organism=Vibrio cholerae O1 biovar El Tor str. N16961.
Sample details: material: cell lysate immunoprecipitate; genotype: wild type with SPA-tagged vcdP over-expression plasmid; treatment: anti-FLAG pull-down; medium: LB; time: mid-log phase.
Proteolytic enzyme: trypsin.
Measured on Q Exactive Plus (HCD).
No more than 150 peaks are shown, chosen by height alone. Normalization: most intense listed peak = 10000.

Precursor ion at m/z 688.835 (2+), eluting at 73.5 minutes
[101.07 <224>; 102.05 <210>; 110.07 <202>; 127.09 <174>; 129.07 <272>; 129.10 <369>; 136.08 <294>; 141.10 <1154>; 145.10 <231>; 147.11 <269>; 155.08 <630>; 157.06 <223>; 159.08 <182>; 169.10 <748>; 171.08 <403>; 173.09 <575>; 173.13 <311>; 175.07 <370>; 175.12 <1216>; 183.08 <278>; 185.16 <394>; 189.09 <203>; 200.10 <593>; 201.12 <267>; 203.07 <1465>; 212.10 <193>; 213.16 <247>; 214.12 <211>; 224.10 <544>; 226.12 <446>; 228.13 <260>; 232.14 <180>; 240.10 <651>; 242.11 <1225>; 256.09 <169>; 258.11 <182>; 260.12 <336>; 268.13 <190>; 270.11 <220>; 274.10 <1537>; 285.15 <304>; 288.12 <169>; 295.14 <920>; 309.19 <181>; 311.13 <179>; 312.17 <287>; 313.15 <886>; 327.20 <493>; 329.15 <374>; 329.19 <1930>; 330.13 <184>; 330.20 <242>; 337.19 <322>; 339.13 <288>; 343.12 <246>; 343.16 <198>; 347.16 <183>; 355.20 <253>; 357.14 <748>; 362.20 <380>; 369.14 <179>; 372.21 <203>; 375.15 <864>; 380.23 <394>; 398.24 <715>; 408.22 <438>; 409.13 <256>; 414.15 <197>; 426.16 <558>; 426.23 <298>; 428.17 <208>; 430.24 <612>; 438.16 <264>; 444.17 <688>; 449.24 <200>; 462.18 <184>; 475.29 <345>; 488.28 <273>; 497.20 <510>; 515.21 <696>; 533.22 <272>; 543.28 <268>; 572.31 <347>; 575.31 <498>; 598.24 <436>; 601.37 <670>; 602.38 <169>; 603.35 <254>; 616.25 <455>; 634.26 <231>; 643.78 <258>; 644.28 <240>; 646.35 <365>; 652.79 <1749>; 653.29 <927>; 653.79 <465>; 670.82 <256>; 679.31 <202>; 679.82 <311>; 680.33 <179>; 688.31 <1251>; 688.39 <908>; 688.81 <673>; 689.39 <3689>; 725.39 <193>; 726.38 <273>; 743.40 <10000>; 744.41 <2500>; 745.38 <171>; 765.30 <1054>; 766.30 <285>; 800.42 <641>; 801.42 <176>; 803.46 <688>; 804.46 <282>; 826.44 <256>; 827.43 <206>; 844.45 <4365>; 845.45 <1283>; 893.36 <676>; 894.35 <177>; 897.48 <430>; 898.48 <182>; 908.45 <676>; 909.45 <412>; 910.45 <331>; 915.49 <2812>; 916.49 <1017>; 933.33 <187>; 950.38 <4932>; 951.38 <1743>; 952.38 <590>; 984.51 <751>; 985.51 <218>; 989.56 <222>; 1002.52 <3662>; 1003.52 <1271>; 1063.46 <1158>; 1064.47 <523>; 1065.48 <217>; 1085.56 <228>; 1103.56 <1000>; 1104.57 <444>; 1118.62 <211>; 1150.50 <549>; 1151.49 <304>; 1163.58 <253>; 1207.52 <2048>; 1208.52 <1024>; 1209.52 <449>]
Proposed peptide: SDATSATPASALER 0.99
Modified residues: none; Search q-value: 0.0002; Taxon: Vibrio cholerae
Assignments:
175.12,y1
488.28,y4
575.31,y5
646.35,y6
743.40,y7
372.21,y7++
844.45,y8
915.49,y9
1002.52,y10
1103.56,y11
203.07,b2
274.10,b3
375.15,b4
462.18,b5
533.22,b6
634.26,b7
725.39,y7-H2O
726.38,y7-NH3
826.44,y8-H2O
827.43,y8-NH3
897.48,y9-H2O
449.24,y9-H2O++
984.51,y10-H2O
1085.56,y11-H2O
543.28,y11-H2O++
256.09,b3-H2O
357.14,b4-H2O
444.17,b5-H2O
515.21,b6-H2O
616.25,b7-H2O
175.07,a2
347.16,a4
679.82,prec-H2O++
141.10,int(PA-CO)
145.10,int(AT-CO)
155.08,int(AT-H2O)
159.08,int(SA)
169.10,int(PA)
171.08,int(TS-H2O)
173.09,int(AT)
189.09,int(TS)
242.11,int(ATS-H2O)
260.12,int(ATS)
270.11,int(DAT-H2O)
288.12,int(DAT)
102.05,imm. E
680.33,prec-H2O++ isotope
744.41,y7 isotope
845.45,y8 isotope
898.48,y9-H2O isotope
916.49,y9 isotope
985.51,y10-H2O isotope
1003.52,y10 isotope
1104.57,y11 isotope